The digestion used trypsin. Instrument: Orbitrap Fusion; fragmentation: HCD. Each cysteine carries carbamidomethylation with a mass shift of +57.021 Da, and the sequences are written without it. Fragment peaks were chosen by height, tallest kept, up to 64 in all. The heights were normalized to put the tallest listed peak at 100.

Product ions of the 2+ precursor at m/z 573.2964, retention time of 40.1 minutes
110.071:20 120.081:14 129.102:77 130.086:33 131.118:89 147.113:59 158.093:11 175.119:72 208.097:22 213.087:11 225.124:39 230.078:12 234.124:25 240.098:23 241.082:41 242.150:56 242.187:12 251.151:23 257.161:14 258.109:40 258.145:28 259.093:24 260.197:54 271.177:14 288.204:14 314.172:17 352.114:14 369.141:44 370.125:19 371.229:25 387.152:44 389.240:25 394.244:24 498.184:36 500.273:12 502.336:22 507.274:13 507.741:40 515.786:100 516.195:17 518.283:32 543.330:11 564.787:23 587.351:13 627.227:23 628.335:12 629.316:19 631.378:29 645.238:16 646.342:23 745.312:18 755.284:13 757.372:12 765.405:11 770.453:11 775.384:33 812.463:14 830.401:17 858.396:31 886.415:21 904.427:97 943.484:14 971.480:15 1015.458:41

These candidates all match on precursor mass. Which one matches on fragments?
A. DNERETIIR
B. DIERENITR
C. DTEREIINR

Answer A: DNERETIIR. Compare the matched b and y ions: 10 for A, 3 for B and 3 for C.

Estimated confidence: very likely
What each peak is:
515.786,y8^2+
175.119,y1
858.396,b7
631.378,y5
394.244,y6^2+
564.787,p-17^2+
502.336,y4
745.312,b6
830.401,a7
971.480,b8
271.177,y2-17
943.484,a8
288.204,y2
507.274,y8-17^2+
230.078,b2
770.453,y6-17
158.093,y1-17
Another precursor seems to contribute: LQEEQEELK/2 at m/z 573.29, with y1 147.113, b2 242.150, y2 260.197, y3 389.240, y4 518.283, y5 646.342, y6 775.384, y7 904.427